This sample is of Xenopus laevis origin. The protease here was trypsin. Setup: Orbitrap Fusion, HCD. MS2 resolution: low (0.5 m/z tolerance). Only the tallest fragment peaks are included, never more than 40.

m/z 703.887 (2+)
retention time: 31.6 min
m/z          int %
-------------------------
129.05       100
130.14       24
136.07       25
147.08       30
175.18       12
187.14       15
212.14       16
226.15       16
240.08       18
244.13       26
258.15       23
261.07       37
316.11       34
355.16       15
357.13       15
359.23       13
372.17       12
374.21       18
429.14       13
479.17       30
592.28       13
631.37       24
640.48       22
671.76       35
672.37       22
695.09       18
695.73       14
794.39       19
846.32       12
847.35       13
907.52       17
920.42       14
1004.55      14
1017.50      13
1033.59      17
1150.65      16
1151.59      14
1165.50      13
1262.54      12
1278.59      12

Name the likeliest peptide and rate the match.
{"KQDQLYSGLLNK": "99%"}

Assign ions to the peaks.
147.08 y1, 261.07 y2, 374.21 y3, 631.37 y6, 316.11 y6^2, 794.39 y7, 907.52 y8, 1150.65 y10, 1278.59 y11, 372.17 b3, 920.42 b8, 1033.59 b9, 129.05 y1-H2O, 244.13 y2-NH3, 357.13 y3-NH3, 1017.50 y9-H2O, 240.08 b2-NH3, 355.16 b3-NH3, 846.32 b7-NH3, 695.09 precursor-H2O^2, 136.07 immonium Y, 1151.59 y10 13C

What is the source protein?
DNA helicase (LOC108710927, A0A8J0UQA8), residues 732 to 743; it is shared, with other genes numbering 2.

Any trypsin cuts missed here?
No cut occurred after K1, so the count is 1.